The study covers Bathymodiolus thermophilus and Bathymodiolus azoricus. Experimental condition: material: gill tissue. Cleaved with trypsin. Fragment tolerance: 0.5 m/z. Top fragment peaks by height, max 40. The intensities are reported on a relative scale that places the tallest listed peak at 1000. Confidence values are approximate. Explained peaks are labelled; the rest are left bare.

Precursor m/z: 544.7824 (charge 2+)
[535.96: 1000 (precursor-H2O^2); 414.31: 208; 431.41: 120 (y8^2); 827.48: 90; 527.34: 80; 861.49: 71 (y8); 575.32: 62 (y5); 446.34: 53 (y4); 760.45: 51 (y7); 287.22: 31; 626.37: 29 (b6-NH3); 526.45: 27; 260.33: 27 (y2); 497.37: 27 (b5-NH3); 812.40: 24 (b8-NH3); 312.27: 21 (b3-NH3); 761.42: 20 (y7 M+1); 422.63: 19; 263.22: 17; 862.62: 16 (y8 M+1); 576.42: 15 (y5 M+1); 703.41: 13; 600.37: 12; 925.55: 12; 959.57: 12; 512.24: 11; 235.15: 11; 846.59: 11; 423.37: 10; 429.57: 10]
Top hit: QVTGQEGELK
Reliability: 0.99
Modifications: none
Chemical formula: C45H77N13O18
Theoretical neutral mass: 1087.5510 Da
Share of listed intensity explained: 73%
Neutral mass: 1087.550 Da
Residues whose order the peaks leave open: Q1-V2, G4-Q5, G7-E8, L9-K10